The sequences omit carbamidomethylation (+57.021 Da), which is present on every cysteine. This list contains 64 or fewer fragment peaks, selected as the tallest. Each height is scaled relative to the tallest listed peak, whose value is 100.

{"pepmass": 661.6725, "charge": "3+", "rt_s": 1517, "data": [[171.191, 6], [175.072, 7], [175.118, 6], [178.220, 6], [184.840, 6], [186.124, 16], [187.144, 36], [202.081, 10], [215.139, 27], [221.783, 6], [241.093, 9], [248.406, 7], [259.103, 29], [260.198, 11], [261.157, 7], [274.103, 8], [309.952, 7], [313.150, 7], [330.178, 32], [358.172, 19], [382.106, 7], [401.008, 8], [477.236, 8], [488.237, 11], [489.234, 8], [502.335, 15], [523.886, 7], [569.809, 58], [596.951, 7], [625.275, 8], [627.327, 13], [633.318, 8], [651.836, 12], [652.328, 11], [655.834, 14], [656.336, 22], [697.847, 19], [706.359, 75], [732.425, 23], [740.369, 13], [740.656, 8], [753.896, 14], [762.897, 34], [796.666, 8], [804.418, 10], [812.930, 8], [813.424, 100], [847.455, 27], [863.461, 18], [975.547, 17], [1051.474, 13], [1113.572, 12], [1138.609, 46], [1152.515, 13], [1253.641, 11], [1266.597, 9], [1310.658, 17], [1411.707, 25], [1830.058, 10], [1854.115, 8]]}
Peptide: GSNVTITGN[+0.9840]YKDTENKLK
Est. probability: 99%
PTMs: deamidation on N9
Molecular formula: C84H139N23O32
Mass error: +0.0 ppm
Explained intensity: 71%
Source protein: LVIVD repeat protein (Fjoh_2960, A5FFN4)
Measured neutral mass: 1981.996 Da
Order not fixed by the main ion series: G1-N3, T13-E14, N15-K16, L17-K18
Matched peaks: int. TI-CO = 187.144; int. SN = 202.081; int. TI = 215.139; b3-H2O = 241.093; b3 = 259.103; y2 = 260.198; int. TGN[+0.9840] = 274.103; a4 = 330.178; b4 = 358.172; y4 = 502.335; y9^2 = 569.809; y10^2 = 627.327; y11^2 = 655.834; y11^2 isotope = 656.336; y12-NH3^2 = 697.847; y12^2 = 706.359; y6 = 732.425; y13-H2O^2 = 753.896; y13^2 = 762.897; y14-H2O^2 = 804.418; y14^2 = 813.424; y7 = 847.455; y8 = 975.547; y9 = 1138.609; y10 = 1253.641; y11 = 1310.658; y12 = 1411.707

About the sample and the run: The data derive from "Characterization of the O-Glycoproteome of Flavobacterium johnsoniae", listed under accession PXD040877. This sample is of Flavobacterium johnsoniae UW101 origin. Recorded for this sample: strain: UW101; extract: SDS-PAGE gel bands, trypsin digest. The enzyme used for digestion was trypsin. The mass spectrometer used for acquisition was Orbitrap Fusion Lumos.